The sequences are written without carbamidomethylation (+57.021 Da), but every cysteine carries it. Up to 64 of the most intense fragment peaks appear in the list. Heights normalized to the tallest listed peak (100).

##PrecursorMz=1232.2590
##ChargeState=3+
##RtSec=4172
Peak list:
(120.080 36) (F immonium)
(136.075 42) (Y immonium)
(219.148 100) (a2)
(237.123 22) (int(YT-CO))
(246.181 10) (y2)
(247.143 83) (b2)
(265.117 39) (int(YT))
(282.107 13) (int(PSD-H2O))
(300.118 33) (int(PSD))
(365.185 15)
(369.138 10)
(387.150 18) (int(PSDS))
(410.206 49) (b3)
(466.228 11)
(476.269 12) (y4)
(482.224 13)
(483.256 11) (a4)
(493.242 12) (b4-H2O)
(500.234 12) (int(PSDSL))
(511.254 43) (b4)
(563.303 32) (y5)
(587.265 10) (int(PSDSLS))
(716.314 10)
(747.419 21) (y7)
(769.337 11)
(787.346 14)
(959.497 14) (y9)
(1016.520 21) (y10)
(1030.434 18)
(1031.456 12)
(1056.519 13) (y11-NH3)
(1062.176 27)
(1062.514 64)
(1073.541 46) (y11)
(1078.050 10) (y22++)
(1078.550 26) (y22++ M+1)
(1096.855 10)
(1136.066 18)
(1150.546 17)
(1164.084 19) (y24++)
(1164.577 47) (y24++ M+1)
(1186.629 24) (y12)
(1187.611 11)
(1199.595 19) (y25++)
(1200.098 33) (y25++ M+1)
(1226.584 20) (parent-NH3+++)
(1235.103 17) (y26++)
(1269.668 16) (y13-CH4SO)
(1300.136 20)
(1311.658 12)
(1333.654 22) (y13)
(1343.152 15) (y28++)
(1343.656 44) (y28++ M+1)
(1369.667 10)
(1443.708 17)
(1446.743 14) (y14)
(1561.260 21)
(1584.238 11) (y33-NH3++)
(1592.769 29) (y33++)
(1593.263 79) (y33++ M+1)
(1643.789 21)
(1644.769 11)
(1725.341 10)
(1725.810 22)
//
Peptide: FVYTPSDSLSEAAGN(+0.98)AITGASHAIM(+15.99)IGGPDAISETVK
Confidence: fairly confident, 90%
Runners-up: none
Mods: deamidation on N15 and oxidation on M25 | Precursor mass error: -4.5 ppm | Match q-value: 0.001 | Protein match: Methanogen extracellular protein (TIGR04279 family) (MMP0369, Q6M0A2) | Protein positions: 51-87 | Species: Methanococcus maripaludis | Measured neutral mass: 3693.755 Da

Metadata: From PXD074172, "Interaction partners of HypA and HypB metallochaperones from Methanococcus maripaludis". The origin of the sample is Methanococcus maripaludis. Sample details: material: Strep-Tactin affinity-purified protein complexes. Proteins were proteolysed with trypsin. Data were collected on Orbitrap Fusion Lumos.